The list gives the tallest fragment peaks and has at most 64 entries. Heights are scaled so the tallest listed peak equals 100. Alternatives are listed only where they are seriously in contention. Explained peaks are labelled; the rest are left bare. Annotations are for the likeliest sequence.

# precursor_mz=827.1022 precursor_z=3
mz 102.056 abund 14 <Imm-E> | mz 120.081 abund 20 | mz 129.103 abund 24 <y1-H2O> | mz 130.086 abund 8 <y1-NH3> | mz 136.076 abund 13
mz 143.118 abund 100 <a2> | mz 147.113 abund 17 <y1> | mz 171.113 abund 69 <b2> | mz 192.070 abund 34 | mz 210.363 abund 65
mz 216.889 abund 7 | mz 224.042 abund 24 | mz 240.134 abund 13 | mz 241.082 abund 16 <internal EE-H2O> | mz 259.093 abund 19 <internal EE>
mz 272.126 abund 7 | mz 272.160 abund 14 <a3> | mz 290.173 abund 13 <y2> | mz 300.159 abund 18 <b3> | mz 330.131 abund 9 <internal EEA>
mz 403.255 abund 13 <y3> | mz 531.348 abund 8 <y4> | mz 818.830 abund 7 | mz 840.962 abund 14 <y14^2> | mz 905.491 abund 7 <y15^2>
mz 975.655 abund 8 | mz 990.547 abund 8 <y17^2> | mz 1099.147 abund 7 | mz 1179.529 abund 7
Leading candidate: AVEEAGIEPVDRPEIDVEKIE(+14.02)K
ID confidence: low
Neutral mass: 2478.285 Da

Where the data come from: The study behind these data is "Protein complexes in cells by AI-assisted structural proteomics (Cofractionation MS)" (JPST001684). Taxonomy: Bacillus subtilis subsp. subtilis str. 168. Sample details: strain: 168. Proteins were subjected to digestion with trypsin. Spectrometer: Q Exactive.